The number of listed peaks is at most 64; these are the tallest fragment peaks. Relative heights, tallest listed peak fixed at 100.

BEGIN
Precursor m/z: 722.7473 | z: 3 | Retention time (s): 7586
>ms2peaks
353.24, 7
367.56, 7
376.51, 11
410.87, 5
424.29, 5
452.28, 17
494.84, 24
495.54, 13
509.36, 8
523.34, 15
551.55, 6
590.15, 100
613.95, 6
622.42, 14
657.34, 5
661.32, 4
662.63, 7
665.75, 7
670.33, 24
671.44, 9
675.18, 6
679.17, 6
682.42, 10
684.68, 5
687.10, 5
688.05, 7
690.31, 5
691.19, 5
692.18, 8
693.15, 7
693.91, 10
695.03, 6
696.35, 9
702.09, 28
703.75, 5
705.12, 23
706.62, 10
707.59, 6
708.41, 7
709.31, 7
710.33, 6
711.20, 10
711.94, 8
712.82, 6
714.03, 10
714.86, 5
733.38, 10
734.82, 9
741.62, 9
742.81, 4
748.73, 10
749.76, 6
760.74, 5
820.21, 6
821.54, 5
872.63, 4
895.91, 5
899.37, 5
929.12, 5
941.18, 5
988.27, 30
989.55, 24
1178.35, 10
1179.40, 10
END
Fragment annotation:
- y7 2+, 494.84
- y2, 523.34
- y8 2+, 551.55
- b9 2+, 590.15
- b4, 670.33
- b4 isotope, 671.44
- y4, 733.38
- y12 2+, 748.73
- y7, 988.27
Call: (tmt)-ETPLPPSNLPASPLM(ox)K(tmt), 0.90
PTMs: a TMT 6/10/11-plex tag on the N-terminus, oxidation on M15 and a TMT 6/10/11-plex tag on K16 | Molecular formula: C92[13C]8H166N20[15N]2O28S | Intensity explained: 34% | Bonds covered: 5 of 15 | Protein match: E3 ubiquitin-protein ligase TRIM13 (TRIM13, O60858) | Order not fixed by the main ion series: E1-L4, P5-N8, P10-S12, P13-L14, M15-K16

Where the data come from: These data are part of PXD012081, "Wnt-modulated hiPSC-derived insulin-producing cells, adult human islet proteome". The sample derives from Homo sapiens. Experimental condition: run type: fraction series; material: hiPSC-derived pancreatic endocrine cells and adult pancreatic islets (mixed in TMT pool); extract: basic pH reversed-phase peptide fraction. Digestion was done with trypsin. The peptide ions were fragmented by CID; the mass spectrometer was Orbitrap Fusion. Fragment masses are of low resolution, good to about 0.5 m/z.